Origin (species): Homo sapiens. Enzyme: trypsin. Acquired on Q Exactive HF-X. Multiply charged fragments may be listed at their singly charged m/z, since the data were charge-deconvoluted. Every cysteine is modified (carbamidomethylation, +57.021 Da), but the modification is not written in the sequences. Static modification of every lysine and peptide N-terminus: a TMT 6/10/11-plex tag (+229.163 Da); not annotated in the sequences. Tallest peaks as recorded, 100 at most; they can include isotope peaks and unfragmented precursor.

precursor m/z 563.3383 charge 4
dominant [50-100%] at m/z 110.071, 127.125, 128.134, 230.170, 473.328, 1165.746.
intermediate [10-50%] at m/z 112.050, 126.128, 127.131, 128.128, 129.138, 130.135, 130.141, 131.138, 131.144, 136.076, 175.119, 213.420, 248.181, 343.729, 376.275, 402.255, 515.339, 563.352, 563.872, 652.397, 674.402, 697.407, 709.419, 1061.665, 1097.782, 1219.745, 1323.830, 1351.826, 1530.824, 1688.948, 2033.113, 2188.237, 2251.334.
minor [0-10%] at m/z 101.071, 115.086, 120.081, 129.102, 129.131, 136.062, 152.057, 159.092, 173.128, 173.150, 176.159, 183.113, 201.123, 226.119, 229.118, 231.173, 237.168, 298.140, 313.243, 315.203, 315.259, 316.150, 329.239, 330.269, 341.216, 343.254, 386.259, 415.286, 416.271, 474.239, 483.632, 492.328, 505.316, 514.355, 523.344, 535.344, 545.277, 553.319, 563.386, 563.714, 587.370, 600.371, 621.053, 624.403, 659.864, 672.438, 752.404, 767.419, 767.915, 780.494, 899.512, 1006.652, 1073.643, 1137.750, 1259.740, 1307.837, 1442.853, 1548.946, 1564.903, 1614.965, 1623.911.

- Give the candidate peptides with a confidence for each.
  {"TALHGVKWPQSNPK": 0.99}

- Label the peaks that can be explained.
  376.275 (y1); 473.328 (y2); 237.168 (y2++); 587.370 (y3); 674.402 (y4); 899.512 (y6); 1442.853 (y8); 402.255 (b2); 515.339 (b3); 652.397 (b4); 709.419 (b5); 1165.746 (b7); 1351.826 (b8); 483.632 (b9+++); 624.403 (a4); 1137.750 (a7); 1323.830 (a8); 514.355 (internal GVK); 101.071 (immonium Q); 110.071 (immonium H); 159.092 (immonium W); 230.170 (whole tag); 126.128 (reporter); 127.125 (reporter); 127.131 (reporter); 128.128 (reporter); 128.134 (reporter); 129.131 (reporter); 129.138 (reporter); 130.135 (reporter); 130.141 (reporter); 131.138 (reporter); 131.144 (reporter); 231.173 (whole tag isotope)

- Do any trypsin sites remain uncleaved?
  Uncut after K7; total 1.

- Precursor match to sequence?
  By calculation the m/z is 563.3386, which means an error of -0.5 ppm.

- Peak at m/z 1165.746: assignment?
  m/z: 1165.746 | Ion: b7 | Description: the first 7 residues (TALHGVK), charge 1+

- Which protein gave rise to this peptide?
  Apoptotic chromatin condensation inducer in the nucleus (ACIN1, Q9UKV3), residues 1067 to 1080.